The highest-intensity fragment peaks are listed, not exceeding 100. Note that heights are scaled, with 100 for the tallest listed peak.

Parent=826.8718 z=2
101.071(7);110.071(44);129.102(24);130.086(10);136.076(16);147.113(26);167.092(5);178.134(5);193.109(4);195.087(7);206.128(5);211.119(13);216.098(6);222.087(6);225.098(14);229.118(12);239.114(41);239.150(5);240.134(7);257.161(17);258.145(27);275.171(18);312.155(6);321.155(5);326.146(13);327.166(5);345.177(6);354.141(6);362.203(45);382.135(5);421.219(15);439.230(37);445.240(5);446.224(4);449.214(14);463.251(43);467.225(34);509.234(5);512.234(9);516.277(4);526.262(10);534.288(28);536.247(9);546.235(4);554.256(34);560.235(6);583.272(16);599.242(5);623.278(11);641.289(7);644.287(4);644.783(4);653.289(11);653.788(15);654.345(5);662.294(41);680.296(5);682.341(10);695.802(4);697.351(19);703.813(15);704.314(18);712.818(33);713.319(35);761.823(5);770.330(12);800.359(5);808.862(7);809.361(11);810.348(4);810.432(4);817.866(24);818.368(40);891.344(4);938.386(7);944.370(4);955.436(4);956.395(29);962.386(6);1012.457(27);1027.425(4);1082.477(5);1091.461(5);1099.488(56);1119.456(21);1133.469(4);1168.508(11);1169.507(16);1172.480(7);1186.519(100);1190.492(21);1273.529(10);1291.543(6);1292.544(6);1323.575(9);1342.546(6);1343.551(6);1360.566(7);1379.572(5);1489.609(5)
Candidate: LDTHSSGEEYATSQK (prob. 99%)
Mods: none
Calculated monoisotopic mass: 1651.7326 Da
Mass error: -2.1 ppm
Share of listed intensity explained: 86%
Measured neutral mass: 1651.729 Da
Peak annotations: {"147.113": "y1", "275.171": "y2", "362.203": "y3", "463.251": "y4", "534.288": "y5", "697.351": "y6", "955.436": "y8", "1012.457": "y9", "1099.488": "y10", "1186.519": "y11", "1323.575": "y12", "662.294": "y12++", "712.818": "y13++", "770.330": "y14++", "229.118": "b2", "467.225": "b4", "554.256": "b5", "641.289": "b6", "956.395": "b9", "1119.456": "b10", "560.235": "b10++", "1190.492": "b11", "1291.543": "b12", "129.102": "y1-H2O", "130.086": "y1-NH3", "257.161": "y2-H2O", "258.145": "y2-NH3", "345.177": "y3-NH3", "445.240": "y4-H2O", "446.224": "y4-NH3", "516.277": "y5-H2O", "809.361": "y7-NH3", "1168.508": "y11-H2O", "653.289": "y12-H2O++", "703.813": "y13-H2O++", "761.823": "y14-NH3++", "312.155": "b3-H2O", "449.214": "b4-H2O", "536.247": "b5-H2O", "623.278": "b6-H2O", "680.296": "b7-H2O", "938.386": "b9-H2O", "1172.480": "b11-H2O", "1273.529": "b12-H2O", "1360.566": "b13-H2O", "1489.609": "b14-NH3", "439.230": "a4", "526.262": "a5", "1091.461": "a10", "817.866": "precursor-H2O++", "211.119": "int. TH-CO", "216.098": "int. SQ", "225.098": "int. HS", "239.114": "int. TH", "326.146": "int. THS", "354.141": "int. DTH", "101.071": "Imm-Q", "110.071": "Imm-H", "136.076": "Imm-Y", "653.788": "y12-H2O++ isotope", "704.314": "y13-H2O++ isotope", "713.319": "y13++ isotope", "818.368": "precursor-H2O++ isotope", "1169.507": "y11-H2O isotope", "1292.544": "b12 isotope"}

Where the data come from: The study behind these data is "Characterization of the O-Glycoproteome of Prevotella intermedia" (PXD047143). Origin (species): Prevotella intermedia ATCC 25611 = DSM 20706. Sample details: strain: ATCC 25611. Proteins were subjected to digestion with trypsin. The peptides were measured on Orbitrap Fusion Lumos.